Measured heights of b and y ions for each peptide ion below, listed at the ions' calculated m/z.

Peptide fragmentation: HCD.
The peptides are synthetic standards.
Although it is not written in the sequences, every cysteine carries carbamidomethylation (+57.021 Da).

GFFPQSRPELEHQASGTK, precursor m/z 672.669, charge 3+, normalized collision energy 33
> [147.113, 12] (y1)
> [205.097, 14] (b2)
> [305.182, 5] (y3)
> [364.688, 4] (y7(2+))
> [392.214, 11] (y4)
> [463.251, 7] (y5)
> [550.273, 4] (y10(2+))
> [591.310, 6] (y6)
> [720.365, 9] (y13(2+))
> [728.369, 10] (y7)
> [777.378, 3] (b13(2+))
> [784.395, 17] (y14(2+))
> [820.410, 2] (b7)
> [832.921, 100] (y15(2+))
> [857.411, 3] (y8)
> [906.455, 17] (y16(2+))
> [1196.591, 3] (y11)

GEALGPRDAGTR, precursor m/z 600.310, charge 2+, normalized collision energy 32
> [175.119, 23] (y1)
> [187.071, 21] (b2)
> [258.108, 42] (b3)
> [276.167, 1] (y2)
> [333.188, 2] (y3)
> [371.193, 3] (b4)
> [386.707, 3] (y7(2+))
> [404.225, 100] (y4)
> [415.217, 5] (y8(2+))
> [428.214, 2] (b5)
> [462.730, 1] (b10(2+))
> [471.759, 5] (y9(2+))
> [507.278, 83] (y10(2+))
> [519.252, 7] (y5)
> [525.267, 1] (b6)
> [681.368, 3] (b7)
> [796.395, 72] (b8)
> [829.427, 2] (y8)
> [867.432, 2] (b9)
> [924.453, 3] (b10)
> [1025.501, 9] (b11)

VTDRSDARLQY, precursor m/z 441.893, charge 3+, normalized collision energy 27
> [182.081, 6] (y1)
> [201.123, 2] (b2)
> [310.140, 1] (y2)
> [451.228, 2] (b8(2+))
> [504.765, 5] (y8(2+))
> [507.770, 1] (b9(2+))
> [562.278, 23] (y9(2+))
> [571.799, 12] (b10(2+))
> [612.802, 100] (y10(2+))
> [650.362, 4] (y5)
> [674.310, 1] (b6)
> [852.421, 1] (y7)

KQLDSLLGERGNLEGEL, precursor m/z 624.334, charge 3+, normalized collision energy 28
> [132.102, 51] (y1)
> [257.161, 2] (b2)
> [261.145, 4] (y2)
> [318.166, 7] (y3)
> [370.245, 2] (b3)
> [399.740, 1] (b7(2+))
> [447.209, 3] (y4)
> [485.272, 6] (b4)
> [560.293, 1] (y5)
> [570.822, 4] (b10(2+))
> [572.304, 4] (b5)
> [599.333, 2] (b11(2+))
> [650.349, 1] (y12(2+))
> [656.354, 22] (b12(2+))
> [685.388, 17] (b6)
> [712.896, 42] (b13(2+))
> [777.418, 75] (b14(2+))
> [798.472, 5] (b7)
> [805.928, 56] (b15(2+))
> [855.493, 1] (b8)
> [870.450, 100] (b16(2+))
> [984.536, 1] (b9)
> [1073.522, 2] (y10)

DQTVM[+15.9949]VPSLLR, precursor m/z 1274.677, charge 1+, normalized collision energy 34
> [175.119, 100] (y1)
> [244.093, 13] (b2)
> [288.203, 9] (y2)
> [345.140, 15] (b3)
> [401.287, 16] (y3)
> [444.209, 13] (b4)
> [585.372, 48] (y5)
> [591.244, 18] (b5)
> [684.440, 34] (y6)
> [690.313, 9] (b6)
> [1159.650, 53] (y10)

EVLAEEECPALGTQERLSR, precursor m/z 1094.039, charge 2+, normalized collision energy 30
> [175.119, 25] (y1)
> [229.118, 43] (b2)
> [262.151, 10] (y2)
> [342.202, 13] (b3)
> [375.235, 12] (y3)
> [413.239, 7] (b4)
> [531.336, 47] (y4)
> [614.344, 30] (y11(2+))
> [694.359, 100] (y12(2+))
> [758.880, 56] (y13(2+))
> [823.402, 58] (y14(2+))
> [923.442, 9] (y16(2+))
> [1029.518, 29] (y18(2+))
> [1227.680, 11] (y11)

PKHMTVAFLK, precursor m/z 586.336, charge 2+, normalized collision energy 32
> [147.113, 50] (y1)
> [226.155, 67] (b2)
> [260.197, 25] (y2)
> [363.214, 9] (b3)
> [383.207, 4] (b7(2+))
> [407.265, 12] (y3)
> [456.742, 10] (b8(2+))
> [473.763, 100] (y8(2+))
> [478.302, 13] (y4)
> [494.254, 5] (b4)
> [513.284, 5] (b9(2+))
> [537.810, 16] (y9(2+))
> [577.371, 5] (y5)
> [595.302, 2] (b5)
> [678.419, 27] (y6)
> [694.370, 5] (b6)
> [765.408, 8] (b7)
> [809.459, 44] (y7)
> [912.476, 15] (b8)
> [946.518, 52] (y8)
> [1025.560, 7] (b9)
> [1074.613, 4] (y9)

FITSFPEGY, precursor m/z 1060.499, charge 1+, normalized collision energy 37
> [182.081, 44] (y1)
> [239.103, 18] (y2)
> [261.160, 100] (b2)
> [362.207, 18] (b3)
> [368.145, 13] (y3)
> [449.239, 4] (b4)
> [465.198, 85] (y4)
> [596.308, 1] (b5)
> [612.266, 6] (y5)

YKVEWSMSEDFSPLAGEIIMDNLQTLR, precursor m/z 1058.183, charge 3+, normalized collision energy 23
> [175.119, 23] (y1)
> [288.203, 12] (y2)
> [292.166, 6] (b2)
> [389.251, 37] (y3)
> [495.755, 3] (y8(2+))
> [517.309, 32] (y4)
> [520.277, 8] (b4)
> [552.298, 10] (y9(2+))
> [608.840, 6] (y10(2+))
> [630.393, 9] (y5)
> [706.356, 9] (b5)
> [744.436, 20] (y6)
> [745.319, 4] (b12(2+))
> [793.388, 5] (b6)
> [793.845, 3] (b13(2+))
> [842.459, 39] (y15(2+))
> [850.387, 9] (b14(2+))
> [859.463, 62] (y7)
> [885.906, 23] (b15(2+))
> [914.417, 8] (b16(2+))
> [924.428, 10] (b7)
> [978.938, 44] (b17(2+))
> [990.504, 100] (y8)
> [1035.480, 40] (b18(2+))
> [1092.022, 18] (b19(2+))
> [1103.588, 99] (y9)
> [1216.672, 28] (y10)
> [1255.530, 6] (b10)
> [1328.619, 4] (b23(2+))
> [1402.736, 30] (y12)
> [1489.630, 20] (b12)
> [1699.767, 4] (b14)

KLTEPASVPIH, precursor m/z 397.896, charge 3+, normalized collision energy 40
> [156.077, 100] (y1)
> [183.610, 3] (y3(2+))
> [242.186, 4] (b2)
> [269.161, 11] (y2)
> [285.168, 1] (b5(2+))
> [343.234, 4] (b3)
> [366.214, 30] (y3)
> [465.282, 2] (y4)
> [472.277, 23] (b4)
> [552.314, 2] (y5)
> [569.329, 1] (b5)
> [623.351, 1] (y6)
> [640.366, 2] (b6)
> [727.398, 1] (b7)

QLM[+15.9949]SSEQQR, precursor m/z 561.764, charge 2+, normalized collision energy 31
> [175.119, 24] (y1)
> [242.150, 12] (b2)
> [303.178, 11] (y2)
> [389.185, 3] (b3)
> [431.236, 21] (y3)
> [441.193, 18] (y7(2+))
> [497.735, 10] (y8(2+))
> [560.279, 27] (y4)
> [647.311, 43] (y5)
> [734.343, 100] (y6)
> [881.378, 48] (y7)
> [994.462, 2] (y8)